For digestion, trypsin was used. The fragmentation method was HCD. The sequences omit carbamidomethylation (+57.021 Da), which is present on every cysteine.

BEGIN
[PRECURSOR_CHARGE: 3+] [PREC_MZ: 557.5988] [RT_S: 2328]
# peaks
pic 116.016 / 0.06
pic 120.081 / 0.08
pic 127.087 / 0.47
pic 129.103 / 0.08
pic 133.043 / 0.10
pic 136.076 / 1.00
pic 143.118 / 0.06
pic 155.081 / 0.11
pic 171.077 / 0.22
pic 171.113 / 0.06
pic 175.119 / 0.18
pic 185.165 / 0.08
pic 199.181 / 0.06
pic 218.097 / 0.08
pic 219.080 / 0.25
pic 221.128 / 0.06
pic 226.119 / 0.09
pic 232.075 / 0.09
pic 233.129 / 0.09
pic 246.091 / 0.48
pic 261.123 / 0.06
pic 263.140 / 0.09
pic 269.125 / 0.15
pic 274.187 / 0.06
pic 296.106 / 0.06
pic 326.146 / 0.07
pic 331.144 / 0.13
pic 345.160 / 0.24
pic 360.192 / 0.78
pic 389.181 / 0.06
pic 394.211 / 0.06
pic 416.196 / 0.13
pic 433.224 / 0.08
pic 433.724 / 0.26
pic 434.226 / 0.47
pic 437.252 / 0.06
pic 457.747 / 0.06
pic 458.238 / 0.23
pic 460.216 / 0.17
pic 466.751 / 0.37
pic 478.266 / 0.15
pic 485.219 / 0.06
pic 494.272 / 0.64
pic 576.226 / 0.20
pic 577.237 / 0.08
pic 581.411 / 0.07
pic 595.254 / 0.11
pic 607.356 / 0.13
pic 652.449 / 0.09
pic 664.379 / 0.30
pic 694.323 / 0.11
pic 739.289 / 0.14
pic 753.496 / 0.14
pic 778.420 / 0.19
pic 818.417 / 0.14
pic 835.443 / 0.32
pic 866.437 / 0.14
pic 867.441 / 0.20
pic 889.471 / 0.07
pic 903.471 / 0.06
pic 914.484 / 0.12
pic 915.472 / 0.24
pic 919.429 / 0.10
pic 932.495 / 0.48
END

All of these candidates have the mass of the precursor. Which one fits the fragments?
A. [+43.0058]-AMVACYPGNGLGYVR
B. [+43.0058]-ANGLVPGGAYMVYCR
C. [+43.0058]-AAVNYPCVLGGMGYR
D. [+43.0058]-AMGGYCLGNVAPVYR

Option A, [+43.0058]-AMVACYPGNGLGYVR. b and y ions matched in the spectrum: 15 for A, 1 for B, 1 for C and 3 for D.

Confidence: 99%
Annotation: 136.08 -> immonium Y, 494.27 -> y_4, 932.50 -> y_9, 246.09 -> b_2, 127.09 -> int(PG-CO), 466.75 -> y_9++, 835.44 -> y_8, 664.38 -> y_6, 345.16 -> b_3, 915.47 -> y_9-NH3, 458.24 -> y_9-NH3++, 576.23 -> b_5, 778.42 -> y_7, 175.12 -> y_1, 269.13 -> int(PGN), 818.42 -> y_8-NH3, 739.29 -> b_6, 416.20 -> b_4, 331.14 -> int(VAC), 607.36 -> y_5, 155.08 -> int(PG), 133.04 -> immonium C(cam), 233.13 -> int(YP-CO), 232.08 -> int(AC), 263.14 -> int(YV), 218.10 -> a_2, 326.15 -> int(PGNG), 143.12 -> int(VA-CO), 171.11 -> int(VA), 274.19 -> y_2, 437.25 -> y_3, 261.12 -> int(YP)